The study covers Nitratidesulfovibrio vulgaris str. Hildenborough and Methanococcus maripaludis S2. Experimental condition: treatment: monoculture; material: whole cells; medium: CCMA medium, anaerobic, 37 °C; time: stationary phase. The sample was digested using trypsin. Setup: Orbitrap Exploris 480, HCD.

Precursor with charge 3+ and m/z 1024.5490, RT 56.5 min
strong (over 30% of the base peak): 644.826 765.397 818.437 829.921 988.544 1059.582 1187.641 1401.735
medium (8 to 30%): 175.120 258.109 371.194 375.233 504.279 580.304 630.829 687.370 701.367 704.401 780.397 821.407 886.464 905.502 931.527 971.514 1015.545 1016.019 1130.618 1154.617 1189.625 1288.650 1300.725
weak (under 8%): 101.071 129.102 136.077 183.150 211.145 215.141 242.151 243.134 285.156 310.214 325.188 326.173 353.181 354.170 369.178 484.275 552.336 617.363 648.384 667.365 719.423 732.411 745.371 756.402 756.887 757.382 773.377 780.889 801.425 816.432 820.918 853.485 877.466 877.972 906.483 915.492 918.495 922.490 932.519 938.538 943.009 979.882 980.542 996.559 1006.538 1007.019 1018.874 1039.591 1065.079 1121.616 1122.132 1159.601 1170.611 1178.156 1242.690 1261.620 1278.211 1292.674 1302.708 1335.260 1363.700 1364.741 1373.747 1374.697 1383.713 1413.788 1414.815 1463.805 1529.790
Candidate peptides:
- VANLIHAWTH[+15.9949]EIQELLGAAGINSIESLR	75%
Peak labels: y1 175.120; y3 375.233; y4 504.279; y5 617.363; y6 704.401; y7 818.437; y8 931.527; y9 988.544; y10 1059.582; y11 1130.618; y12 1187.641; y13 1300.725; b3 285.156; b6 648.384; b7 719.423; b8 905.502; b10 1159.601; b10(2+) 580.304; b11 1288.650; b11(2+) 644.826; b12 1401.735; b12(2+) 701.367; b13 1529.790; b13(2+) 765.397; b14(2+) 829.921; b15(2+) 886.464; b16(2+) 943.009; b17(2+) 971.514; y6-NH3 687.370; y12-NH3 1170.611; b12-H2O 1383.713; b13-NH3(2+) 756.887; b14-H2O(2+) 820.918; b14-NH3(2+) 821.407; b15-H2O(2+) 877.466; prec-NH3(3+) 1018.874; int(EI-CO) 215.141; int(IQ) 242.151; int(EI) 243.134; int(QE) 258.109; int(EIQ-H2O) 353.181; int(EIQ) 371.194; int(IQEL) 484.275; Imm-Q 101.071; b15-H2O(2+) M+1 877.972